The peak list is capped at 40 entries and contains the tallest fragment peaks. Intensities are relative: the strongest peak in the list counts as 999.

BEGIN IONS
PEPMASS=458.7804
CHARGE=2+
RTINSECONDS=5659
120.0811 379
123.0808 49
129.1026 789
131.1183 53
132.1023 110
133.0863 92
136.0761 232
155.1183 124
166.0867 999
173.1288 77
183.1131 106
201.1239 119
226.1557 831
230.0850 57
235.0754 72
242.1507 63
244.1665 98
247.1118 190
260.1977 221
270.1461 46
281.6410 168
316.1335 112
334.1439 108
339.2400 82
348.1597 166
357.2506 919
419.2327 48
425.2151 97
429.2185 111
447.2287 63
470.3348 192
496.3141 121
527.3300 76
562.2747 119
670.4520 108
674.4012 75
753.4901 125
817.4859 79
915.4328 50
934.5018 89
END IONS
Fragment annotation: y1 +I (132.1023) | y2 +K (260.1977) | y3 +P (357.2506) | y4 +L (470.3348) | y6 +SI (670.4520) | y7 +M(ox) (817.4859) | b2 +VM(ox) (247.1118) | b3 +S (334.1439) | b4 +I (447.2287) | y3-H2O (339.2400) | y7-CH4SO (753.4901) | b2-CH4SO (183.1131) | b3-CH4SO (270.1461) | b3-H2O (316.1335) | b4-H2O (429.2185) | b5-CH4SO (496.3141) | a4 (419.2327) | internal M(ox)SI (348.1597)
Top hit: VM(ox)SILPKI
Estimated confidence: very high
Modifications: oxidation on M2
Monoisotopic mass: 915.5463 Da
Share of listed intensity explained: 38%
Bond coverage: 7 of 7
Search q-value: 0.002
Protein's organism: Homo sapiens
Neutral mass: 915.546 Da

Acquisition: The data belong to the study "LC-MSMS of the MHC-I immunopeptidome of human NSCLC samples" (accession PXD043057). Sample: Homo sapiens. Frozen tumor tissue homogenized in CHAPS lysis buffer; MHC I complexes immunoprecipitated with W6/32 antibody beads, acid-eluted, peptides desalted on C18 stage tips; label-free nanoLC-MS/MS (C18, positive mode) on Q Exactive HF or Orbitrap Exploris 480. The peptides under study were measured in the absence of a protease digestion step.